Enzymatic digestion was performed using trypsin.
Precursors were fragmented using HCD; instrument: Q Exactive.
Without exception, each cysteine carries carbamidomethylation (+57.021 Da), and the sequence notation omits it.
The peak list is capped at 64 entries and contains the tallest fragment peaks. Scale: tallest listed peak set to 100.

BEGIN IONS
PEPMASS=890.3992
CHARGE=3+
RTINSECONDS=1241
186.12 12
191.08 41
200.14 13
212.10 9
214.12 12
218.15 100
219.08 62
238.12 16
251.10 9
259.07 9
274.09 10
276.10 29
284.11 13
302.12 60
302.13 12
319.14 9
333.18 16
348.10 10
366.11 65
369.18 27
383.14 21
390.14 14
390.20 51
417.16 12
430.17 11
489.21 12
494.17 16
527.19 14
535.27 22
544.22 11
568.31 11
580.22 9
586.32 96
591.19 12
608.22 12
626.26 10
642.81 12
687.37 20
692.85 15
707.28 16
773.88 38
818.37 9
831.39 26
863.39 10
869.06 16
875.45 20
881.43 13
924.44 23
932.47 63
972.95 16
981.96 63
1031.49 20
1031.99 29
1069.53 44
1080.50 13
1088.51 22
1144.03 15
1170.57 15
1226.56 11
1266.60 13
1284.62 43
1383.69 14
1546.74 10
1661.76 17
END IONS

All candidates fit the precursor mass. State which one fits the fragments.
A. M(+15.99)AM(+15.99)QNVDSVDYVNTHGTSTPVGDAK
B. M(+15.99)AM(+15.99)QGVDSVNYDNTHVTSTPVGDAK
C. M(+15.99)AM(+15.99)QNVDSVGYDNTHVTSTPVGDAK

M(+15.99)AM(+15.99)QNVDSVDYVNTHGTSTPVGDAK, option A.

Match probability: 99%
Peak assignments:
mz,ion
218.15,y2
333.18,y3
390.20,y4
586.32,y6
687.37,y7
875.45,y9
932.47,y10
1069.53,y11
535.27,y11++
1170.57,y12
1284.62,y13
642.81,y13++
1383.69,y14
1546.74,y15
773.88,y15++
1661.76,y16
831.39,y16++
924.44,y18++
981.96,y19++
1031.49,y20++
1088.51,y21++
219.08,b2
366.11,b3
494.17,b4
608.22,b5
707.28,b6
200.14,y2-H2O
568.31,y6-H2O
1266.60,y13-H2O
972.95,y19-H2O++
1144.03,y22-NH3++
302.12,b3-CH4SO
348.10,b3-H2O
430.17,b4-CH4SO
544.22,b5-CH4SO
591.19,b5-NH3
191.08,a2
580.22,a5
869.06,precursor-CH4SO+++
186.12,NV-CO internal
214.12,NV internal
276.10,M(+15.99)Q internal
302.13,VDS internal
369.18,PVGD internal
390.14,M(+15.99)QN internal
417.16,DSVD internal
489.21,M(+15.99)QNV internal
1031.99,y20++ M+1